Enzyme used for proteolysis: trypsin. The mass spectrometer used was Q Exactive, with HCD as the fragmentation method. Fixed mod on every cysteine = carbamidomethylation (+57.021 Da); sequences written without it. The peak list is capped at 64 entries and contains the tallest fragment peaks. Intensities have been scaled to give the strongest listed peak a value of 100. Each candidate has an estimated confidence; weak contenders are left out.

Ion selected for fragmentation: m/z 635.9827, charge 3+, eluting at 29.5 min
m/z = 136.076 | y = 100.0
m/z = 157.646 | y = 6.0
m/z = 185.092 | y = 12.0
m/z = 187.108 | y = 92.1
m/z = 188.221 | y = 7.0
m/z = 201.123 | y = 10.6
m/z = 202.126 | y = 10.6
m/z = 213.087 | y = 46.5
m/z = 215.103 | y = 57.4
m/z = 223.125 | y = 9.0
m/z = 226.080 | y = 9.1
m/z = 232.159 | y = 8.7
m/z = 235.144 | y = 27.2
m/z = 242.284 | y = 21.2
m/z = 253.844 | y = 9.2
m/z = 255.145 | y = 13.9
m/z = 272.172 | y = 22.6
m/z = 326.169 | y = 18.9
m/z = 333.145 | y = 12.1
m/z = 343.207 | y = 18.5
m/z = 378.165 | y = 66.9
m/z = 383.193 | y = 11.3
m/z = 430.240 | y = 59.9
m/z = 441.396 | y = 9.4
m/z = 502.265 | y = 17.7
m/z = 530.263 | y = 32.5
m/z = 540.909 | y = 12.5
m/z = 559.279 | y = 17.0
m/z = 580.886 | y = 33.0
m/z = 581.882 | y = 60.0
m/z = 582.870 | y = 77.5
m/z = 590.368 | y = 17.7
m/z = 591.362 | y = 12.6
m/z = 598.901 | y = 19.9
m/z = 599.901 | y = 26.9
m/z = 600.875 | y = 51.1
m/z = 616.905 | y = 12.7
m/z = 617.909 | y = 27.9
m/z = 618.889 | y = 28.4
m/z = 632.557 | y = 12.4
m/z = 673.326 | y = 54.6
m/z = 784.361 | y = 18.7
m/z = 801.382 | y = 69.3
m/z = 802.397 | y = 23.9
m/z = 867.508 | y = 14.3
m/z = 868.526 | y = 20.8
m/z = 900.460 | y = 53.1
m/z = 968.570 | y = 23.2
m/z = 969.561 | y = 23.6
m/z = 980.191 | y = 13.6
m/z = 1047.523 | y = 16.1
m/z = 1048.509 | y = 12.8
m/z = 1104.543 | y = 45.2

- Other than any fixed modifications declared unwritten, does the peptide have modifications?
  No, none to report.

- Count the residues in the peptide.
  17 amino acid residues.

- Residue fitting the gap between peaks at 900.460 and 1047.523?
  Delta = 147.063; match: phenylalanine (F) (residue mass 147.068).

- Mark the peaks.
    272.172 y2
  343.207 y3
  430.240 y4
  559.279 y5
  673.326 y6
  801.382 y7
  900.460 y8
  1047.523 y9
  1104.543 y10
  215.103 b2
  378.165 b3
  802.397 b7
  255.145 y2-17
  784.361 y7-17
  187.108 a2
  185.092 int(PD-28)
  213.087 int(PD)
  326.169 int(PDL)
  383.193 int(PDLG)
  530.263 int(PDLGF)
  136.076 Imm-Y

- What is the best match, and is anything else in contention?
  DVYVPDLGFVQNESAPR
Conf.: very strong, 99%
Lower-ranked matches: -

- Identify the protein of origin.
  Beta-fructofuranosidase, insoluble isoenzyme CWINV3 (CWINV3, Q67XZ3, Arabidopsis thaliana), residues 286 to 302; it is shared, with other genes numbering 4.

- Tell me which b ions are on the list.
  b2, b3 and b7.

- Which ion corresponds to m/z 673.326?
  At m/z 673.326: y6, corresponding to the last 6 residues (NESAPR), charge 1+.